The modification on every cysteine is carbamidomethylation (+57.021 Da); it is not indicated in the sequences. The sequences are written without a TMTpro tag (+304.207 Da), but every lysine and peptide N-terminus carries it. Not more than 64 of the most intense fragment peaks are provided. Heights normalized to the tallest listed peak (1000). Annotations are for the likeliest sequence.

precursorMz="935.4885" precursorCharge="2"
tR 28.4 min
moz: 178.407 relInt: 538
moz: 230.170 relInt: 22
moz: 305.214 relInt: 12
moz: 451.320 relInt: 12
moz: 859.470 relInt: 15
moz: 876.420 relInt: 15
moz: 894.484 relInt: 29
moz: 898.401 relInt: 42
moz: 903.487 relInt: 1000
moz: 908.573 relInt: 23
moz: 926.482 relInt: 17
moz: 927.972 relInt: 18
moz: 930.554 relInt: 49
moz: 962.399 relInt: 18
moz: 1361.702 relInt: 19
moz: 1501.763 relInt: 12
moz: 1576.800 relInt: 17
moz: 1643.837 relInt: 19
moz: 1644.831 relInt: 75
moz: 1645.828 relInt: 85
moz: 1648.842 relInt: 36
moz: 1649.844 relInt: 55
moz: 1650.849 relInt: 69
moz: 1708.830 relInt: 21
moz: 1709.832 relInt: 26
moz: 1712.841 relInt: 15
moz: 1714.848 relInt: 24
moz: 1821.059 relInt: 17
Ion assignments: y1 (451.320), y6 (908.573), y11 (1361.702), b7 (962.399), b7-CH4SO (898.401), prec-CH4SO(2+) (903.487), prec-H2O(2+) (926.482), intact tag (305.214)
Proposed sequence: GM[Oxidation]GGAMDLVSSAK plus a sodium ion in place of a proton (+21.982 Da), site not determined, very low, 35%; or other, medium, 65%
Precursor neutral mass: 1868.962 Da

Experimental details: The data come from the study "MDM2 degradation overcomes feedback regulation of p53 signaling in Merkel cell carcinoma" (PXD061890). Sample from Homo sapiens. For digestion, trypsin was used. Setup: Orbitrap Fusion Lumos, HCD.